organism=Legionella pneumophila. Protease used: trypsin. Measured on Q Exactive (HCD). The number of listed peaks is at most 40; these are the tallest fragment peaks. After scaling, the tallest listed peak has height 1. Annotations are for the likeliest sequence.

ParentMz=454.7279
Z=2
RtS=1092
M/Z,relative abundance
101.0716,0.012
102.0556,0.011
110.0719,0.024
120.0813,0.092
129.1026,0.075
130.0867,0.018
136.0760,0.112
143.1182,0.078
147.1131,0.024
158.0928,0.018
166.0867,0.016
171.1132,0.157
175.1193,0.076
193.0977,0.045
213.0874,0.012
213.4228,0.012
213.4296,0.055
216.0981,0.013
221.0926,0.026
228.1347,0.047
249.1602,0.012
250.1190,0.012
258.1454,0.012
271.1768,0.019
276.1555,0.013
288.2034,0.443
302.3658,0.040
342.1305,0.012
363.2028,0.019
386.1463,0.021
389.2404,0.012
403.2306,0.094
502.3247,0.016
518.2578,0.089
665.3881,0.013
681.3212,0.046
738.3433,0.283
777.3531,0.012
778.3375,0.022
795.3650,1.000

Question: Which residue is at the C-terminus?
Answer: Arginine, written R.

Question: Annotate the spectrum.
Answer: y1 +R at 175.1193, y2 +L at 288.2034, y3 +D at 403.2306, y4 +D at 518.2578, y5 +Y at 681.3212, y6 +G at 738.3433, y7 +G at 795.3650, b2 +IG at 171.1132, b3 +G at 228.1347, y1-NH3 at 158.0928, y2-NH3 at 271.1768, y7-H2O at 777.3531, y7-NH3 at 778.3375, a2 at 143.1182, int(GY-CO) at 193.0977, int(GY) at 221.0926, Imm-Y at 136.0760

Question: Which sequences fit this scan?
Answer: IGGYDDLR
Assignment confidence: 0.99
Next best: n/a

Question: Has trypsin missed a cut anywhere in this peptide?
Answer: Zero missed sites.

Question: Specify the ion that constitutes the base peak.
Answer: The ion y7 accounts for m/z 795.3650: the last 7 residues (GGYDDLR), charge 1+.

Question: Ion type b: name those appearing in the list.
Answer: b2 and b3.

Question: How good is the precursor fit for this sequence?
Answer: Theory gives m/z 454.7272; the error is then +1.4 ppm.